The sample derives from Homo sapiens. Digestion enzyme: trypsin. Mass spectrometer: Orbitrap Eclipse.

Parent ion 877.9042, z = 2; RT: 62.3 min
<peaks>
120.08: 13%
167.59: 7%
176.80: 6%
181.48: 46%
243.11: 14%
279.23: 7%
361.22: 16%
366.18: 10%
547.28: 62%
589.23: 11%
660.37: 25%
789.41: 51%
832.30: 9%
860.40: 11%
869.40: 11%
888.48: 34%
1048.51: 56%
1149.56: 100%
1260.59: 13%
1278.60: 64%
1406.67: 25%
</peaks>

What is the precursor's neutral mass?
From (m/z − 1.00728) × 2 we get 1753.794 Da.

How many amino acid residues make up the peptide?
Peptide length = 15 residues.

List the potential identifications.
1) FSNQETC(+57.02)VEIGESVR 99%

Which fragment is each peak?
120.08 -> imm F | 243.11 -> int. NQ | 361.22 -> y3 | 547.28 -> y5 | 589.23 -> b5-NH3 | 660.37 -> y6 | 789.41 -> y7 | 869.40 -> precursor-NH3++ | 888.48 -> y8 | 1048.51 -> y9 | 1149.56 -> y10 | 1260.59 -> y11-H2O | 1278.60 -> y11 | 1406.67 -> y12

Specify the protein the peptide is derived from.
Ribose-phosphate pyrophosphokinase 1 (PRPS1, P60891), residues 35 to 49.

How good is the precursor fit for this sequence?
Calculation gives m/z 877.9043, hence an error of -0.2 ppm.